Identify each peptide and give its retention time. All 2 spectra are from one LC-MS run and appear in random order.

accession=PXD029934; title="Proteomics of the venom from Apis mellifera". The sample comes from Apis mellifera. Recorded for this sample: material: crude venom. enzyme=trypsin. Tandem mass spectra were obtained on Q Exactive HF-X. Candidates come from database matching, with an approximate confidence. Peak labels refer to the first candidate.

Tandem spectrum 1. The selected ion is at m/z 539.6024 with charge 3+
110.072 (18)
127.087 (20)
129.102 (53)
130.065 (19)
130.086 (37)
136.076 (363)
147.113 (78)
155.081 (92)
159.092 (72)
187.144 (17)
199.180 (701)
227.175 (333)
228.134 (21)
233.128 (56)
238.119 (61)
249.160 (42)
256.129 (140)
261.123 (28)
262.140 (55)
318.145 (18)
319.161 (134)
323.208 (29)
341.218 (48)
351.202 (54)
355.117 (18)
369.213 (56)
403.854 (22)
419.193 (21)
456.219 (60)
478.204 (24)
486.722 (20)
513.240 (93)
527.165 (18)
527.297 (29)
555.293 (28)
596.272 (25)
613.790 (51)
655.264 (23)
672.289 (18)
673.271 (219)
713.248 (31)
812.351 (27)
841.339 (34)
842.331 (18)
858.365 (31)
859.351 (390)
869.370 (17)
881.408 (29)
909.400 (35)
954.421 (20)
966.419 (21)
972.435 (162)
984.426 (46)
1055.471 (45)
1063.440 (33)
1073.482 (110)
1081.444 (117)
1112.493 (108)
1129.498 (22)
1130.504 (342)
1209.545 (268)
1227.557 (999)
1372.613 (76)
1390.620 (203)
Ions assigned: 147.113 = y1 +K | 262.140 = y2 +N(deam) | 319.161 = y3 +G | 456.219 = y4 +H | 513.240 = y5 +G | 673.271 = y6 +C(cam) | 859.351 = y7 +W | 972.435 = y8 +L | 486.722 = y8 2+ | 1073.482 = y9 +T | 1130.504 = y10 +G | 1227.557 = y11 +P | 1390.620 = y12 +Y | 227.175 = b2 +II | 129.102 = y1-H2O | 130.086 = y1-NH3 | 842.331 = y7-NH3 | 478.204 = y8-NH3 2+ | 1055.471 = y9-H2O | 1112.493 = y10-H2O | 1209.545 = y11-H2O | 1372.613 = y12-H2O | 199.180 = a2 | 127.087 = internal-PG-CO | 155.081 = internal-PG | 233.128 = internal-YP-CO | 238.119 = internal-PGT-H2O | 256.129 = internal-PGT | 261.123 = internal-YP | 318.145 = internal-YPG | 355.117 = internal-C(cam)GH | 369.213 = internal-PGTL | 419.193 = internal-YPGT | 555.293 = internal-PGTLW | 110.072 = imm(H) | 136.076 = imm(Y) | 159.092 = imm(W)
Rank 1: IIYPGTLWC(cam)GHGN(deam)K 99%
RT (min): 68.3

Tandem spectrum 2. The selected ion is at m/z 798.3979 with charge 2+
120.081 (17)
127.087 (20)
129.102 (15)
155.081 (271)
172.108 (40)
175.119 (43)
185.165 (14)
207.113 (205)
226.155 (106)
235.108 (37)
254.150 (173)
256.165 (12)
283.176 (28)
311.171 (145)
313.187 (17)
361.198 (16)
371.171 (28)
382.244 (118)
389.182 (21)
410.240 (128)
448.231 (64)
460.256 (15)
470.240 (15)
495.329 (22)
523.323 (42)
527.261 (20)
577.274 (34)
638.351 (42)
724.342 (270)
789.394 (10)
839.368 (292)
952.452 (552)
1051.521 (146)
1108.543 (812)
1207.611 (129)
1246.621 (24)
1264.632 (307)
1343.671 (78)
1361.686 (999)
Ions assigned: 175.119 = y1 +R | 361.198 = y2 +W | 448.231 = y3 +S | 577.274 = y4 +E | 724.342 = y5 +F | 839.368 = y6 +D | 952.452 = y7 +I | 1051.521 = y8 +V | 1108.543 = y9 +G | 1207.611 = y10 +V | 1264.632 = y11 +G | 1361.686 = y12 +P | 235.108 = b2 +SF | 389.182 = b4 +PG | 1246.621 = y11-H2O | 1343.671 = y12-H2O | 371.171 = b4-H2O | 470.240 = b5-H2O | 527.261 = b6-H2O | 207.113 = a2 | 789.394 = parent-H2O 2+ | 127.087 = internal-PG-CO | 155.081 = internal-PG | 254.150 = internal-PGV | 256.165 = internal-VGV | 311.171 = internal-PGVG | 313.187 = internal-GVGV | 410.240 = internal-PGVGV | 523.323 = internal-PGVGVI | 120.081 = imm(F)
Rank 1: SFPGVGVIDFESWR 99%
RT (min): 116.1